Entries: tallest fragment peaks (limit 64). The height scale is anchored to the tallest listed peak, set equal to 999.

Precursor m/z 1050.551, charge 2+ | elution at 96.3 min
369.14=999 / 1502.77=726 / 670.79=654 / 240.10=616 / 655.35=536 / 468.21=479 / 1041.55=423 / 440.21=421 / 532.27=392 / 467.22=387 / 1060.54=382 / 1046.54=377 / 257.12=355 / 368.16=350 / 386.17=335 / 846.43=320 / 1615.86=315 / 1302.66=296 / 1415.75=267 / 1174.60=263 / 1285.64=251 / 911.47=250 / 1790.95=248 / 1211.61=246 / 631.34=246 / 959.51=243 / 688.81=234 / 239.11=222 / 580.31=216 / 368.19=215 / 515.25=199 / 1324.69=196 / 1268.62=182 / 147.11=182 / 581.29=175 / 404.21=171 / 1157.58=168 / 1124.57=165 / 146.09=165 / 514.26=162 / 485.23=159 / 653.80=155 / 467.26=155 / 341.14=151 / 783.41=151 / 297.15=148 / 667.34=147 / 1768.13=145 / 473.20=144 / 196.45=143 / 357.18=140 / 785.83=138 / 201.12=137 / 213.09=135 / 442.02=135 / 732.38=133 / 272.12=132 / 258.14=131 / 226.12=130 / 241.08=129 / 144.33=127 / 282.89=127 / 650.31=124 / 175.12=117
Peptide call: QQEVLSLQQSLNTVQQEK (99%)
Mods: none
Calculated monoisotopic mass: 2099.0859 Da
Matched intensity: 61%
Bond coverage: 15 of 17
Protein match: CAP-Gly domain containing linker protein 1 (CLIP1, A0A671VVG4)
Location: 796-813
Organism: Sparus aurata
Observed mass: 2099.087 Da
Fragment ions:
- 369.14: b3-NH3
- 1502.77: y13
- 240.10: b2-NH3
- 468.21: b4-NH3
- 1041.55: p-H2O(2+)
- 532.27: y4
- 467.22: b4-H2O
- 1046.54: y9
- 257.12: b2
- 368.16: b3-H2O
- 386.17: b3
- 846.43: y7
- 1615.86: y14
- 1302.66: y11
- 1415.75: y12
- 1174.60: y10
- 1285.64: y11-NH3
- 631.34: y5
- 959.51: y8
- 239.11: b2-H2O
- 580.31: b5-H2O
- 515.25: y4-NH3
- 147.11: y1
- 581.29: b5-NH3
- 404.21: y3
- 1157.58: y10-NH3
- 514.26: y4-H2O
- 485.23: b4
- 667.34: b6-H2O
- 357.18: internal QEV
- 201.12: internal LS
- 732.38: y6
- 258.14: y2-H2O

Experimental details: Sample organism: Sparus aurata. Sample conditions: material: skin mucus; treatment: hypoxia. Cleaved with trypsin. Data were collected on Q Exactive.